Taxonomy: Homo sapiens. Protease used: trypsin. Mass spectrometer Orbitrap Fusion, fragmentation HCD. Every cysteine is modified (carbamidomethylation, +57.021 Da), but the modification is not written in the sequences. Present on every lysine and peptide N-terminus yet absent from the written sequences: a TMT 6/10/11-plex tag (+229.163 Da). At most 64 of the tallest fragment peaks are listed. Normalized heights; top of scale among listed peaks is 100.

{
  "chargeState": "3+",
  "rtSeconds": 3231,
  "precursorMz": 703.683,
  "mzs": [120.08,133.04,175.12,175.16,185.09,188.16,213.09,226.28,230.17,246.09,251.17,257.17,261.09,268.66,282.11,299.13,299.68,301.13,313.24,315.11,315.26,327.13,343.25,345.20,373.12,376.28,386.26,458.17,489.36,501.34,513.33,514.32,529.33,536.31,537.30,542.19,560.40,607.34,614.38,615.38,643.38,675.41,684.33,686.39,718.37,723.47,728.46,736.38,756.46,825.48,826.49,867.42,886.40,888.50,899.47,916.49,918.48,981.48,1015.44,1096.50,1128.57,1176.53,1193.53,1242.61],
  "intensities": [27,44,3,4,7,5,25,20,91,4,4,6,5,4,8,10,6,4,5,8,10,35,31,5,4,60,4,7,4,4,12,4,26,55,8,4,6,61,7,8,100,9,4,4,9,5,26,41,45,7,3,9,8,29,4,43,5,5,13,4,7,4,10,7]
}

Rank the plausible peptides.
LWNLCPDNMEACK (confident, 99%)

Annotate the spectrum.
376.28: y1
536.31: y2
268.66: y2++
607.34: y3
736.38: y4
867.42: y5
981.48: y6
1096.50: y7
343.25: b1
529.33: b2
643.38: b3
756.46: b4
916.49: b5
1128.57: b7
1242.61: b8
718.37: y4-H2O
1176.53: y8-NH3
315.26: a1
501.34: a2
615.38: a3
728.46: a4
888.50: a5
185.09: PD-CO internal
213.09: PD internal
246.09: NM internal
261.09: ME internal
301.13: WN internal
327.13: PDN internal
373.12: CPD internal
458.17: PDNM internal
133.04: Imm-C(cam)
230.17: cleaved tag

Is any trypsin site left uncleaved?
There are none.

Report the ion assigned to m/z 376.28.
The peak at m/z 376.28 is the ion y1, which here means the last residue (K), charge 1+.